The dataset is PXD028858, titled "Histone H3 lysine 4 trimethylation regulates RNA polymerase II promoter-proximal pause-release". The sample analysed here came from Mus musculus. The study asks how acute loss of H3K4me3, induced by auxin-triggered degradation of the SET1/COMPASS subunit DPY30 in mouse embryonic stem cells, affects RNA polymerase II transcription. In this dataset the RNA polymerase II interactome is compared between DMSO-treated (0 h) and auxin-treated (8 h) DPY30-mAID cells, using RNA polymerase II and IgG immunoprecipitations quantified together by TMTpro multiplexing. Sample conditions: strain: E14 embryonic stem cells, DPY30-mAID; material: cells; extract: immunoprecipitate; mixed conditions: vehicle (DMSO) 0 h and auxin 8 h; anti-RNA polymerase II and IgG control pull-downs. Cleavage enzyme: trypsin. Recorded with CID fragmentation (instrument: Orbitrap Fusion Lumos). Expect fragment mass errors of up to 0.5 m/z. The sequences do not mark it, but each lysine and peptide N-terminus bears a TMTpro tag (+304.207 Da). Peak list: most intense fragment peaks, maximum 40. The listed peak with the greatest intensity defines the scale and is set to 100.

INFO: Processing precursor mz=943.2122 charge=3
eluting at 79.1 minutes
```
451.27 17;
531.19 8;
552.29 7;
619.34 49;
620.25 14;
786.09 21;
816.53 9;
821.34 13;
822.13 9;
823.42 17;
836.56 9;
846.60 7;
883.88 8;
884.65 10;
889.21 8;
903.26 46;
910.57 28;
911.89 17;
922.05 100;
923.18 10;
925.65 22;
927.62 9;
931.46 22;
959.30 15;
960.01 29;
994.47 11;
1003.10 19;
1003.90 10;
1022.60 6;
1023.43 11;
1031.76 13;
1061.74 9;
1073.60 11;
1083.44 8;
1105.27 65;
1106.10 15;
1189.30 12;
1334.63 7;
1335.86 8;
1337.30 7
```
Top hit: VKPQPPLSDAYLSGM[+15.9949]PAK
Chance of being right: 99%
Other candidates: nothing close
Molecular formula: C110[13C]21H214N24[15N]6O35S | Theoretical neutral mass: 2826.6135 Da | Error: +0.4 ppm | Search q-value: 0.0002 | Species: Mus musculus | Measured neutral mass: 2826.615 Da | Order taken from the database: V1-K2, P3-Q4, P5-D9, P16-A17
Fragment assignments: 451.27 y1, 619.34 y3, 620.25 y3 isotope, 786.09 b9(2+), 821.34 b10(2+), 823.42 y5, 836.56 b2, 883.88 y14(2+), 903.26 b11(2+), 910.57 y6, 960.01 b12(2+), 1003.10 b13(2+), 1022.60 b14-H2O(2+), 1023.43 y7, 1031.76 b14(2+), 1061.74 b4, 1105.27 b15(2+), 1189.30 b17(2+)